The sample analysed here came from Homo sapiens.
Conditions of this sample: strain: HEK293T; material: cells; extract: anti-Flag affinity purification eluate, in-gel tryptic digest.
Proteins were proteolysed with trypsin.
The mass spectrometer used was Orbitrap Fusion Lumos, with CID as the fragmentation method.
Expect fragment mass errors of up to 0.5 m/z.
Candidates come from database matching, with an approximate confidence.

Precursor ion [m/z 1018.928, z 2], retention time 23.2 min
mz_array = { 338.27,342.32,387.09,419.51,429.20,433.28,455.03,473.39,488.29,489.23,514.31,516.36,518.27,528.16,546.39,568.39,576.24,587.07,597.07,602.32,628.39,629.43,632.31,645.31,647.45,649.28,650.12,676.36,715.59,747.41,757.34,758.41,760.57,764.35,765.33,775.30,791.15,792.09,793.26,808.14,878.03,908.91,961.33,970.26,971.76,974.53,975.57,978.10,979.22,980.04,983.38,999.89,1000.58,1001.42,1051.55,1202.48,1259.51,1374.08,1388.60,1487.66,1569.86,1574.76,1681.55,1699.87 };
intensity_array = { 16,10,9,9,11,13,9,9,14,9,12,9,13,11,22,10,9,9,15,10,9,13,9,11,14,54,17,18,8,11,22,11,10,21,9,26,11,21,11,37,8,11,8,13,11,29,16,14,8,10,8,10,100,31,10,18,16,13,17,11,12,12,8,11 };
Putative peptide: IDM(ox)SSNNGC(triox)MRDPTLYR, 85%
Modifications: oxidation on M3 and trioxidation on C9
Molecular formula: C79H129N25O32S3
Matched intensity: 24%
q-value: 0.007
Residues the ladder does not order: I1-S4, M10-R11, P13-L15, Y16-R17
Annotated peaks:
338.27: y2
433.28: y3-18
632.31: y5-17
649.28: y5
650.12: y5 isotope
764.35: y6
765.33: y6 isotope
1051.55: y8
1202.48: y9
1259.51: y10
1388.60: b12
1487.66: y12
1574.76: y13
1681.55: b15-18